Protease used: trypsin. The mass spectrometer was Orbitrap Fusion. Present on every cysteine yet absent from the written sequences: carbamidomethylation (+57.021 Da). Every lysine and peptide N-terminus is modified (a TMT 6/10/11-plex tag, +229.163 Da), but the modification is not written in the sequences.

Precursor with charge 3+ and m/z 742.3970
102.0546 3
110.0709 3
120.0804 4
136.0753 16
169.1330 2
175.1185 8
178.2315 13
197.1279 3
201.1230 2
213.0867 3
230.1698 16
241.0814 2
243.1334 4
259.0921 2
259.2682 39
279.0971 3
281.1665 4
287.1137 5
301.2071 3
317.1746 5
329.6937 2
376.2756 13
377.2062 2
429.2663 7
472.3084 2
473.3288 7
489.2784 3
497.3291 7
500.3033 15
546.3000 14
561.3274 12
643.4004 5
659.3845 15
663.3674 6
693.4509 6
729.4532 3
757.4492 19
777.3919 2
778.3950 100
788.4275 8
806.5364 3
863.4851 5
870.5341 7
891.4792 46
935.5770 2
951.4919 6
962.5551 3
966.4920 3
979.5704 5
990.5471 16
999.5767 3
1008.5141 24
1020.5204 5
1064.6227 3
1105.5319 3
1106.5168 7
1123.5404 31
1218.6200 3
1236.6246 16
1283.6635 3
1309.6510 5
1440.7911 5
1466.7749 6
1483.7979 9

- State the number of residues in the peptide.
  The peptide is 19 residues long.

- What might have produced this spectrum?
  AQAYDLVLNGYELGGGSIR (confidence 0.99)

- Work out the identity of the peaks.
  imm. E = 102.05, imm. Y = 136.08, y1 = 175.12, int. SI = 201.12, whole tag = 230.17, int. EL = 243.13, int. YD = 279.10, b1 = 301.21, b2 = 429.27, a3 = 472.31, y5 = 489.28, b3 = 500.30, y6 = 546.30, y7 = 659.38, b4 = 663.37, b5 = 778.40, y8 = 788.43, a6 = 863.49, b6 = 891.48, y9 = 951.49, a7 = 962.56, b7 = 990.55, y10 = 1008.51, y11-NH3 = 1105.53, y12-NH3 = 1218.62

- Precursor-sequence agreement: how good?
  Calculation gives m/z 742.3970, hence an error of 0.0 ppm.

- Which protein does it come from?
  Aspartate--tRNA(Asp/Asn) ligase (aspS, O32038), residues 474 to 492.